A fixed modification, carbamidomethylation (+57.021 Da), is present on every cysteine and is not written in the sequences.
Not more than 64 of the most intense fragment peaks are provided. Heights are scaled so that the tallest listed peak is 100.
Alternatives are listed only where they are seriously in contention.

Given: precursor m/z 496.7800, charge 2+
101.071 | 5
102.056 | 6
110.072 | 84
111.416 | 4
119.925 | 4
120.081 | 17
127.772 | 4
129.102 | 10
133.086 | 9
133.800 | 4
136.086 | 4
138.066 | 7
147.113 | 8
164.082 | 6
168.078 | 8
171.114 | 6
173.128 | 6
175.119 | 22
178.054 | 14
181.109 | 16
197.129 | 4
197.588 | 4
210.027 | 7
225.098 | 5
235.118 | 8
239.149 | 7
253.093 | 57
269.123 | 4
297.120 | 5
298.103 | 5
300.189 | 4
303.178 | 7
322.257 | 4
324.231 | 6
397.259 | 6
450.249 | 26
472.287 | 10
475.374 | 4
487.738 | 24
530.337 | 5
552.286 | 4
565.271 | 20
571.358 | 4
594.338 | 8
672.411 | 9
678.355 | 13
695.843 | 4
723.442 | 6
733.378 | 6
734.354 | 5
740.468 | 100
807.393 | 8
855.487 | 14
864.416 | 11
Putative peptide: HDPLLLER
Confidence: strong
Not ruled out: none
PTMs: none; Mass error: +0.4 ppm; Share of listed intensity explained: 45%; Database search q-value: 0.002; Neutral mass: 991.545 Da
Assignments:
m/z 102.056: imm E
m/z 110.072: imm H
m/z 175.119: y1
m/z 225.098: a2
m/z 253.093: b2
m/z 530.337: y4
m/z 723.442: y6-NH3
m/z 740.468: y6
m/z 855.487: y7

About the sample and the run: Protein cleavage by trypsin. The fragmentation method was HCD, and the measurements were made on Q Exactive.